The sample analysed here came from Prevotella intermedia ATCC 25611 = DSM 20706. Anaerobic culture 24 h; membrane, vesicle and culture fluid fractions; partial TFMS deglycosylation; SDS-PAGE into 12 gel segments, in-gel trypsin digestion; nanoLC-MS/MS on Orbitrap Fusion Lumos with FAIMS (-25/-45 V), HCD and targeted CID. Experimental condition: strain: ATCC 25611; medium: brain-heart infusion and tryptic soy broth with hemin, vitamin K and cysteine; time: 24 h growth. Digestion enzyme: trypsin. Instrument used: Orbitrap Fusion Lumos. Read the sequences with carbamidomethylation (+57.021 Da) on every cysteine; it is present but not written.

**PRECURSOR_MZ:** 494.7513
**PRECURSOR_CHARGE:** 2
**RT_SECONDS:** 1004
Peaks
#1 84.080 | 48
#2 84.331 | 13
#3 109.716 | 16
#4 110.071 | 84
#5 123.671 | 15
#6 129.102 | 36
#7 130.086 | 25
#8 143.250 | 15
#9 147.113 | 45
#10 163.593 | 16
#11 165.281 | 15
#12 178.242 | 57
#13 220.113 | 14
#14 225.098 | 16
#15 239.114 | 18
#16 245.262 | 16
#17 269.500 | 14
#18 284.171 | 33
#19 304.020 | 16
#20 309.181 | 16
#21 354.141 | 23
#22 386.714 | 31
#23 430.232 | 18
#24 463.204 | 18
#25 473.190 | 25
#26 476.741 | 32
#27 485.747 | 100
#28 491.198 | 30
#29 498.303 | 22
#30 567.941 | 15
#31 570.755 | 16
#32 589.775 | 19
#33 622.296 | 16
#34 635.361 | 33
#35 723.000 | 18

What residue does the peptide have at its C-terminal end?
Lysine, written K.

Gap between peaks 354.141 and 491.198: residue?
The separation is 137.057, consistent with histidine (H) at residue mass 137.059.

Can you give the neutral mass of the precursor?
987.488 Da = 2 × (m/z − 1.00728).

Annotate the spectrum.
147.11,y1
284.17,y2
498.30,y4
635.36,y5
386.71,y6^2
430.23,y7^2
354.14,b3
491.20,b4
129.10,y1-H2O
130.09,y1-NH3
309.18,y5-H2O^2
473.19,b4-H2O
463.20,a4
485.75,p-H2O^2
225.10,SH internal
239.11,TH internal
84.08,imm. K-NH3
110.07,imm. H

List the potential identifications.
ESHHLTHK (0.99)

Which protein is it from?
Uncharacterized protein (CUC04_10305, A0A2G9IDA8), residues 360 to 367.